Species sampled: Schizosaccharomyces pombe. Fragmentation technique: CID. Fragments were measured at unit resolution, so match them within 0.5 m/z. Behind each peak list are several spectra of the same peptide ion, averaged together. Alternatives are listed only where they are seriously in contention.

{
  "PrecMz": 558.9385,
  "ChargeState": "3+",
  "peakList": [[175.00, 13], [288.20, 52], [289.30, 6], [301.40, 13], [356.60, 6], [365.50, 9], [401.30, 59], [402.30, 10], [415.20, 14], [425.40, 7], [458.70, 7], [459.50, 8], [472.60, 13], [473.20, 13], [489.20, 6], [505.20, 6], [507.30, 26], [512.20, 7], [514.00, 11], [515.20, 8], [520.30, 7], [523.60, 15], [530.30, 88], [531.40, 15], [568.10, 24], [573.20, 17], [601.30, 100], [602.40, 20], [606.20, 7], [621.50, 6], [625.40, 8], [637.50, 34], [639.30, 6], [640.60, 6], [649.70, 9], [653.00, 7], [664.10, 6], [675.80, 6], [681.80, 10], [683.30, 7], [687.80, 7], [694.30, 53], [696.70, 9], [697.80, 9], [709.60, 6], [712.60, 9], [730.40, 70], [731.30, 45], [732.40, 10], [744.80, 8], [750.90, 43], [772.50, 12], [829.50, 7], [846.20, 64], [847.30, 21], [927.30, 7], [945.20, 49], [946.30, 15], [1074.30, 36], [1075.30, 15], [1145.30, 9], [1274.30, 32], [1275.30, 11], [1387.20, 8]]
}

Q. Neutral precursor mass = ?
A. In daltons, 1673.794, from (m/z − 1.00728) × 3.

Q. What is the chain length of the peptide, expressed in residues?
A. Length: 14 residues.

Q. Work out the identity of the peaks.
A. y1 (175.00), y2 (288.20), y5^2+ (301.40), y3 (401.30), y3 iso1 (402.30), y7^2+ (415.20), y8^2+ (472.60), y4-H2O (512.20), y4 (530.30), y4 iso1 (531.40), b5 (568.10), b10^2+ (573.20), y5 (601.30), y5 iso1 (602.40), b11^2+ (637.50), y11-H2O^2+ (683.30), b12^2+ (694.30), y6 (730.40), b13^2+ (750.90), y7 (829.50), b7 (846.20), b7 iso1 (847.30), b8 (945.20), b8 iso1 (946.30), b9 (1074.30), b9 iso1 (1075.30), b10 (1145.30), b11 (1274.30), b11 iso1 (1275.30)

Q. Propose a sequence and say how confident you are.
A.
* YGAFEYDVEAELIR, confident

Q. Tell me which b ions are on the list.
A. b5, b7, b8, b9, b10, b11, b12 and b13.

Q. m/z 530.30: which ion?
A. The ion y4 gives the peak at m/z 530.30; it corresponds to the last 4 residues (ELIR), charge 1+.

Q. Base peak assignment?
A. The ion y5 accounts for m/z 601.30: the last 5 residues (AELIR), charge 1+.